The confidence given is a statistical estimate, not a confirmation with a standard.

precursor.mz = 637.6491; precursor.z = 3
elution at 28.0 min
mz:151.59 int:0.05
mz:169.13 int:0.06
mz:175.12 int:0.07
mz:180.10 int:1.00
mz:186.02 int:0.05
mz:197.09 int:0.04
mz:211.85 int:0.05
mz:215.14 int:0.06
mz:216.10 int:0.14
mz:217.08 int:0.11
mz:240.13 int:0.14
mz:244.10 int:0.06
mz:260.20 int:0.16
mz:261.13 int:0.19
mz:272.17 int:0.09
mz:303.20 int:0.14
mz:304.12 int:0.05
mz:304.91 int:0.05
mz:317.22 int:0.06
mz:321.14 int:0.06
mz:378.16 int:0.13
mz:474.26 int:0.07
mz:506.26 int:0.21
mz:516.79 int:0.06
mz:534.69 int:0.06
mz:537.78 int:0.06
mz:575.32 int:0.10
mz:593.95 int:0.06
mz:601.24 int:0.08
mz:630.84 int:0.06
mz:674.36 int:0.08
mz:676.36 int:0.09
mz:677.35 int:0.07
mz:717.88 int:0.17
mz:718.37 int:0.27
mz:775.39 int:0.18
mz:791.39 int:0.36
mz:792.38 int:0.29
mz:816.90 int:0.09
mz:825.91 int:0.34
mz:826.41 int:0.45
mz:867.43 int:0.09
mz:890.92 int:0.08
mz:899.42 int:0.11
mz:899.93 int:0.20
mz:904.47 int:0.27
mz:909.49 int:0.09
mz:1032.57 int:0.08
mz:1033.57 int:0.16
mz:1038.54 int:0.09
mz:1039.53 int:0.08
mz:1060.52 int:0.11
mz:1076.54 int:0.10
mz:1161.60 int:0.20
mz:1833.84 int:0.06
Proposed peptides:
* IM(ox)TN(deam)SSVEKIDTTGNGVK: 98%
Chemical formula: C78H135N21O32S; Matched intensity: 46%; Cleavages seen: 14 of 17; Protein match: Dihydrolipoyl dehydrogenase (Fjoh_4676, A5FAU2); Location: 229-246; Residues whose order the peaks leave open: G14-N15, G16-K18
Assignments: b2 at 261.13, y3 at 303.20, internal-TN(deam)S at 304.12, y5 at 474.26, y10^2 at 516.79, y6 at 575.32, y12^2 at 630.84, y13^2 at 674.36, y7 at 676.36, y14^2 at 717.88, y14^2 iso1 at 718.37, y15^2 at 775.39, y8 at 791.39, y16-H2O^2 at 816.90, y16^2 at 825.91, y16^2 iso1 at 826.41, y17-CH4SO^2 at 867.43, y17-NH3^2 at 890.92, y17^2 at 899.42, y9 at 904.47, y10 at 1032.57, y11 at 1161.60

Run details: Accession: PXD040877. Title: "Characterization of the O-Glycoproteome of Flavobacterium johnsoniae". The origin of the sample is Flavobacterium johnsoniae UW101. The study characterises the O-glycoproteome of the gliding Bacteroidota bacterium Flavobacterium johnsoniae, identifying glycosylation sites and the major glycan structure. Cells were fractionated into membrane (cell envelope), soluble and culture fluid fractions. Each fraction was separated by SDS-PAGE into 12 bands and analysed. Sample conditions: strain: UW101; extract: SDS-PAGE gel bands, trypsin digest. Protease: trypsin. What were the spectra measured on? Orbitrap Fusion Lumos.